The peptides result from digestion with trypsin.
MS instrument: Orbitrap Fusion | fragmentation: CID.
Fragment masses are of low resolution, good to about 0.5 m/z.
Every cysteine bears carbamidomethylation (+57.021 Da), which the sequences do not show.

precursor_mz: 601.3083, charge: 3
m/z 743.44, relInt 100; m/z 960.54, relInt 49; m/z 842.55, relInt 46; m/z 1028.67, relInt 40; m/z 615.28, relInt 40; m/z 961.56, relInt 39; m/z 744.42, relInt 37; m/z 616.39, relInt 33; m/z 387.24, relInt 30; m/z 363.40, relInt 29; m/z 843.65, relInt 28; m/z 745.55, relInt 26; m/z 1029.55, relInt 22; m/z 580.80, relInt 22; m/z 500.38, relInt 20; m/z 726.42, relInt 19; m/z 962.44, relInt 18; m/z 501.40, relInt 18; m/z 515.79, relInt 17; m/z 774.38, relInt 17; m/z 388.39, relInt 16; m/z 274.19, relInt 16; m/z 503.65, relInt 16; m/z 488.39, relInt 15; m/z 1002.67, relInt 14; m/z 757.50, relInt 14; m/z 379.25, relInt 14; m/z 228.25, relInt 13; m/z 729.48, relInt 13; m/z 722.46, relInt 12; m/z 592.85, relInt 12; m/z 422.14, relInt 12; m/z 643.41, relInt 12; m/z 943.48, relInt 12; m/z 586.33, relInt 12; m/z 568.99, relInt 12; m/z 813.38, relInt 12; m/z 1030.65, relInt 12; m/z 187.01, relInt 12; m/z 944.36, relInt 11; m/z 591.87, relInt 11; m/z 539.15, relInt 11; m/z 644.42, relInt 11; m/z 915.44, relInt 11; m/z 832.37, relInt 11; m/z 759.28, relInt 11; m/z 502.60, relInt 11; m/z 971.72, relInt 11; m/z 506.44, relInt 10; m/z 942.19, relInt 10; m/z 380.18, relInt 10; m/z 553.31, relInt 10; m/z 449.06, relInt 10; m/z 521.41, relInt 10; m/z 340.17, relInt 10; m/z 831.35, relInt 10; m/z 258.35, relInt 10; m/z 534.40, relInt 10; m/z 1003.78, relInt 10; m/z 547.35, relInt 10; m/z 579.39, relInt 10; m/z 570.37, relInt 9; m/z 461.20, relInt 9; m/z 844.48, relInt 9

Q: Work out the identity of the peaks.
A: {"y3 +LVR": 387.24, "y4 +L": 500.38, "y6 +QD": 743.44, "y7 +V": 842.55, "y8 +E": 971.72, "y9 +G": 1028.67, "b7": 774.38, "b8 +G": 831.35, "b9 +E": 960.54, "y6-NH3": 726.42, "b8-H2O": 813.38, "b10-H2O(2+)": 521.41, "y2 or b2": 274.19, "y5 or y11(2+)": 615.28, "y6 13C": 744.42, "y7 13C": 843.65, "y9 13C": 1029.55}

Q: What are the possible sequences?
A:
* LCQGDSLGEVQDLLVR	very strong

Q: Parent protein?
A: Bromodomain adjacent to zinc finger domain protein 2A (BAZ2A, Q9UIF9), residues 887 to 902.

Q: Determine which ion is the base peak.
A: The ion at m/z 743.44 is y6, corresponding to the last 6 residues (QDLLVR), charge 1+.

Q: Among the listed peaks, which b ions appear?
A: b7, b8 and b9.

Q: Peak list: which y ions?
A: y3, y4, y6, y7, y8 and y9.